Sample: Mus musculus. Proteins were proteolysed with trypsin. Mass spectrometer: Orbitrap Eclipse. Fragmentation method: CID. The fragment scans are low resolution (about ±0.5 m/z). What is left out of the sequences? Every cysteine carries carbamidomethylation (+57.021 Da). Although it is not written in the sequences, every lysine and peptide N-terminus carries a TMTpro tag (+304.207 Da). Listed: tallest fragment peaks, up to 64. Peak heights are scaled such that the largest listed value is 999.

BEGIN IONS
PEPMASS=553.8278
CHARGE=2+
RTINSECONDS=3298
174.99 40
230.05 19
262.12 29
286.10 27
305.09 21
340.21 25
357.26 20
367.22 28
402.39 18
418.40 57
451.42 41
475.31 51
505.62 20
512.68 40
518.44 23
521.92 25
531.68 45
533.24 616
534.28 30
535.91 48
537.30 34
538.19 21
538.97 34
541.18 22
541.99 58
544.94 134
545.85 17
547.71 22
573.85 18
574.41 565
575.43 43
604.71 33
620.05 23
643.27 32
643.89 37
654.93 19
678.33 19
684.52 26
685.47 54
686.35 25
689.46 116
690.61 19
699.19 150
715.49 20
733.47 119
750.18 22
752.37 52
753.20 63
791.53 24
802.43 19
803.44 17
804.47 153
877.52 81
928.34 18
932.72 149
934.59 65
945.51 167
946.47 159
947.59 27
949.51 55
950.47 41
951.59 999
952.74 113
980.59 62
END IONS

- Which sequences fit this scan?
  LDSLQAR, fairly high

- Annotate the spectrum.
  418.40 is b1; 533.24 is b2; 534.28 is b2 13C; 544.94 is precursor-H2O++; 574.41 is y5; 575.43 is y5 13C; 689.46 is y6; 690.61 is y6 13C; 715.49 is b4-H2O; 733.47 is b4; 932.72 is b6

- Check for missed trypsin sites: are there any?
  None were missed.